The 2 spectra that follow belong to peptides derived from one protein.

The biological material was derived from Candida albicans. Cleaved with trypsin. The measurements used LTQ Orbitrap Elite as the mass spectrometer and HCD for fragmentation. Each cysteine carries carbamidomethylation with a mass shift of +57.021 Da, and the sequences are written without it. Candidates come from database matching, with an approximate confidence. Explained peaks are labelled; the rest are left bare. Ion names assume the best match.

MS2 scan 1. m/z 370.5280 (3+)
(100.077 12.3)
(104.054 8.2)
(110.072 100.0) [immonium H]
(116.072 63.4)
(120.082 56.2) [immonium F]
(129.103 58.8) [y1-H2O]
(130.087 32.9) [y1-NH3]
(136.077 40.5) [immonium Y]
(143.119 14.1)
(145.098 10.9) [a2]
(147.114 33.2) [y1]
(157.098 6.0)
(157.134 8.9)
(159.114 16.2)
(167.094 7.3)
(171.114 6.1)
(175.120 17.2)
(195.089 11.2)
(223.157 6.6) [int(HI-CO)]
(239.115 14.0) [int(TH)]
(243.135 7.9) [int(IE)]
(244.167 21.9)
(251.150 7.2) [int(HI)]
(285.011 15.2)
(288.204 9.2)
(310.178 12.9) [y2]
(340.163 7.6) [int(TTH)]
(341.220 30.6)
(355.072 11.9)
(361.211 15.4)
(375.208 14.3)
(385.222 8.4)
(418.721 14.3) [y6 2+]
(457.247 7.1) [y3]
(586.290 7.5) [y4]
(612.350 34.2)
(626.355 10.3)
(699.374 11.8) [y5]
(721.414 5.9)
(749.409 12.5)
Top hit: ATTHIEFYK, 99%

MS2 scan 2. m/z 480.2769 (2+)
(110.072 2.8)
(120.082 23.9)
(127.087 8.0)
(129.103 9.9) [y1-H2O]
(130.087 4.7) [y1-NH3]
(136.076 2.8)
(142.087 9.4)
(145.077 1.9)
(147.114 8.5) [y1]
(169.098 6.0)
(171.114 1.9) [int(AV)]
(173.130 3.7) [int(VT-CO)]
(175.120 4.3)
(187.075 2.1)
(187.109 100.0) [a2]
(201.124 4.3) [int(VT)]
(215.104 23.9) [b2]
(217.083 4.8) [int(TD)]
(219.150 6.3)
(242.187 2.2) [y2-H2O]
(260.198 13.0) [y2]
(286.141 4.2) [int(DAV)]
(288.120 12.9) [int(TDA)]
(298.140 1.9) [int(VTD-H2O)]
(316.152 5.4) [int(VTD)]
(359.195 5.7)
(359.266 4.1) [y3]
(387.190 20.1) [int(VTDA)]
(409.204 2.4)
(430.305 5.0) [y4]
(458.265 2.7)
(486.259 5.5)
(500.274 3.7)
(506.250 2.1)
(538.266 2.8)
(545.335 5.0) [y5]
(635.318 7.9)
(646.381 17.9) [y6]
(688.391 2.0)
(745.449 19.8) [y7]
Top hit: DVVTDAVLK, 99%

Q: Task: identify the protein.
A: Fumarate reductase (OSM1, Q59T35).

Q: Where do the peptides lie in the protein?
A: DVVTDAVLK (312-320), ATTHIEFYK (354-362).

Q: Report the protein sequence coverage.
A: 18 of 503 residues covered (4%).